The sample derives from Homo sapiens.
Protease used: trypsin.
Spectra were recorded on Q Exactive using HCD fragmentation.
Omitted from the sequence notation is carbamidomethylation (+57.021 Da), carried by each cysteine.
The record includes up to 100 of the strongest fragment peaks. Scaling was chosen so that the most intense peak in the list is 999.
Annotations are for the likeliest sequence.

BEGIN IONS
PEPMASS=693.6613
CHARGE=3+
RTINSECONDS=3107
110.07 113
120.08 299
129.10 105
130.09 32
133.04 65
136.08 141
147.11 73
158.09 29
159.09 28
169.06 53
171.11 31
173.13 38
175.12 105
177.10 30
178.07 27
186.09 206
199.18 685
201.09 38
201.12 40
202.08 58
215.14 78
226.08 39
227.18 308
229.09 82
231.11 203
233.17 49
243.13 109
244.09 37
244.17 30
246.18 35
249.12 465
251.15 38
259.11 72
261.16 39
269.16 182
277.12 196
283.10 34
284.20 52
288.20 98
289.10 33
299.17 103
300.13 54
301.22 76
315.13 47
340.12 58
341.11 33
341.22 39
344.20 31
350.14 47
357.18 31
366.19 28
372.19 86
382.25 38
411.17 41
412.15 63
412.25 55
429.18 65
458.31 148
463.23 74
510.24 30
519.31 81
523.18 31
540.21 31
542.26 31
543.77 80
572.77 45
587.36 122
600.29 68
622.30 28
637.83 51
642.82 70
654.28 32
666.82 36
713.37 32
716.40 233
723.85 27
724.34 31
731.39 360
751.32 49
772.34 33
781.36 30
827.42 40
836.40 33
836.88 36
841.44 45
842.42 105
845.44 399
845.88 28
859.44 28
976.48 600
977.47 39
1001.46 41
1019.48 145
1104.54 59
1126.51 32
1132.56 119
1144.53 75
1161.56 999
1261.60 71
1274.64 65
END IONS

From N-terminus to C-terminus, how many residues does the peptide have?
Length: 17 residues.

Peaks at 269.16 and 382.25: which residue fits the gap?
The residue mass of leucine or isoleucine (L/I) is 113.08, which matches the gap of 113.09.

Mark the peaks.
110.07 immonium H; 120.08 immonium F; 133.04 immonium C(cam); 249.12 a2; 251.15 y2-H2O; 259.11 b2-H2O; 269.16 y2; 277.12 b2; 300.13 int. NNA; 315.13 int. NAE; 350.14 int. PDH; 357.18 int. LEN; 366.19 y6++; 372.19 b3-H2O; 382.25 y3; 429.18 int. ENNA; 463.23 int. PDHI; 510.24 y8++; 519.31 y4; 600.29 int. PDHIH; 622.30 y10-H2O++; 666.82 y11++; 713.37 y6-H2O; 723.85 y12++; 731.39 y6; 836.88 y14-NH3++; 841.44 y7-H2O; 842.42 y7-NH3; 859.44 y7; 1001.46 y8-H2O; 1019.48 y8; 1132.56 y9; 1261.60 y10

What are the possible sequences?
* EFLENNAELCQPDHIHI - high

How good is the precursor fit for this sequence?
The theoretical m/z is 693.6582, which gives an error of +4.5 ppm.